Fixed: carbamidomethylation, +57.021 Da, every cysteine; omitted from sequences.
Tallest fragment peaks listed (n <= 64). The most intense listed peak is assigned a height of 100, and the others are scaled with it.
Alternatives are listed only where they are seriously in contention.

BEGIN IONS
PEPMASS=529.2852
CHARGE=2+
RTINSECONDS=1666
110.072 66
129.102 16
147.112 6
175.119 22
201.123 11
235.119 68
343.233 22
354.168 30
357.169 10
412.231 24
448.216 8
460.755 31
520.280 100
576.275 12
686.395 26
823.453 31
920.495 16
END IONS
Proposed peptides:
* HPHNGQVLR: 98%
Mods: none
Molecular formula: C45H72N18O12
Calculated mass: 1056.5577 Da
Explained intensity: 83%
Cleavages seen: 4 of 8
Protein's organism: Pseudomonas putida
Order not shown by the fragments: N4-L8
Assigned peaks: 110.072 -> imm. H, 175.119 -> y_1, 235.119 -> b_2, 354.168 -> b_3-H2O, 412.231 -> y_7++, 460.755 -> y_8++, 520.280 -> parent-H2O++, 686.395 -> y_6, 823.453 -> y_7, 920.495 -> y_8

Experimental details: Derived from Pseudomonas putida KT2440. Sample details: strain: PaW85 (KT2440 isogenic); material: whole cells; genotype: wild type; medium: M9 glucose + casamino acids; time: mid-log phase. The sample was digested using trypsin. The measurements were made on LTQ Orbitrap XL.